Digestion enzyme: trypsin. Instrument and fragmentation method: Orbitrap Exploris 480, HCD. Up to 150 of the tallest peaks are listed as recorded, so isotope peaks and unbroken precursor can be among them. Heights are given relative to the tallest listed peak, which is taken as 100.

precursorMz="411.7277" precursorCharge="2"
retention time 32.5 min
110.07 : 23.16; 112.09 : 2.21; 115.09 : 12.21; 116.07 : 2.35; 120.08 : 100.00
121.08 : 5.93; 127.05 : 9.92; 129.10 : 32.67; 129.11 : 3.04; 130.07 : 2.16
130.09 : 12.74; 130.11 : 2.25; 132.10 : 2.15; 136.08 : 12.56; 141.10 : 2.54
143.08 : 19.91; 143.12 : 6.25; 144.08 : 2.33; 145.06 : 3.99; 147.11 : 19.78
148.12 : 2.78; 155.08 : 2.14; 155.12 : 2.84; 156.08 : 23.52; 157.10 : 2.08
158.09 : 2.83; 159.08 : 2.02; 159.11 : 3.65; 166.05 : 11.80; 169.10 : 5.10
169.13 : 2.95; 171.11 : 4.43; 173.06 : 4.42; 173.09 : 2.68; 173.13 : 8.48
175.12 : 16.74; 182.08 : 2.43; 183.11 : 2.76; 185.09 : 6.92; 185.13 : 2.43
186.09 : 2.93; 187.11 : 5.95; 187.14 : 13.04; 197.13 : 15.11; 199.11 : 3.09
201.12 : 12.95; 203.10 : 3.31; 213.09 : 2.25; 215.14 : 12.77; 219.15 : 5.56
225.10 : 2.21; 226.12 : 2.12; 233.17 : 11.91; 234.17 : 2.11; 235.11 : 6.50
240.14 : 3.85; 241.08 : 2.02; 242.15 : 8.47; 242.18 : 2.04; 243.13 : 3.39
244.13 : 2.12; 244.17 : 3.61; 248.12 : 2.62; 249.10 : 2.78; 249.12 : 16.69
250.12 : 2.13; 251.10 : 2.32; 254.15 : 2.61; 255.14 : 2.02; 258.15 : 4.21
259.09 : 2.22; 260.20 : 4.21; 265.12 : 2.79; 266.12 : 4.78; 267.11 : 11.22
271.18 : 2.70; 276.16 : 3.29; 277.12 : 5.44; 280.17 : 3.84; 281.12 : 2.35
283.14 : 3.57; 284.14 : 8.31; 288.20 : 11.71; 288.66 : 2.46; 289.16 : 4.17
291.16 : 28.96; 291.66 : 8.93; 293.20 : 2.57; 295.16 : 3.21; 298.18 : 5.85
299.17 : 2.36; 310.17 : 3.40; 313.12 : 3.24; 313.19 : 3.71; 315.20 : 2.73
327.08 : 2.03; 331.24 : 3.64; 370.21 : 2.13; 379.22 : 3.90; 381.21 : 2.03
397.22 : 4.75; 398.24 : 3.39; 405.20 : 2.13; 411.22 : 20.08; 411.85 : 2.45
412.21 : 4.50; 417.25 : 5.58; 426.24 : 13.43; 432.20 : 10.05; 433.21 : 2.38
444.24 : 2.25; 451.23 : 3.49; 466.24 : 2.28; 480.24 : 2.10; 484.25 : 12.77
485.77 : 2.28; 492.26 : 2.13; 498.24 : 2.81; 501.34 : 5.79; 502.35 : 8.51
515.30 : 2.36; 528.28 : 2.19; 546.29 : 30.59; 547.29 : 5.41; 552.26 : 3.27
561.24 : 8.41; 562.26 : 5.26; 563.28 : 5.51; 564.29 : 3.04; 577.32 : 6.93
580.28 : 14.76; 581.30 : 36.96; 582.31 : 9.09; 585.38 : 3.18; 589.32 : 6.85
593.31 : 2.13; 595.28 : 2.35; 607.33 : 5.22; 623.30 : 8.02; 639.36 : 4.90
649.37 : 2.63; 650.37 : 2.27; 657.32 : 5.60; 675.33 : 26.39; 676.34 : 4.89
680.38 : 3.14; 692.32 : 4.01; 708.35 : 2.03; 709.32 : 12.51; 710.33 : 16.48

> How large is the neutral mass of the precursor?
It comes to 821.441 Da, via (m/z − 1.00728) × 2.

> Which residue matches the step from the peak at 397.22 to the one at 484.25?
With a residue mass of 87.03, serine (S) matches the gap of 87.03.

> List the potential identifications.
AAVPSIQH
ID confidence: secure, 99%

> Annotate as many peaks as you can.
110.07 H immonium; 115.09 a2+; 143.08 b2+; 156.08 y1+; 242.15 b3+; 266.12 y2-H2O+; 267.11 y2-NH3+; 284.14 y2+; 291.16 y5++; 291.66 y5++ iso1; 298.18 int PSI; 397.22 y3+; 398.24 a5+; 426.24 b5+; 466.24 y4-H2O+; 484.25 y4+; 563.28 y5-H2O+; 564.29 y5-H2O+ iso1; 581.30 y5+; 582.31 y5+ iso1; 649.37 b7-H2O+; 650.37 b7-H2O+ iso1; 680.38 y6+

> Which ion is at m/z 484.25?
m/z 484.25 is y4+: the last 4 residues (SIQH), charge 1+.

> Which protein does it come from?
Phosphoglycerate kinase (pgk1, Q7ZV29), residues 42 to 49.

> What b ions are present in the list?
b2, b3 and b5.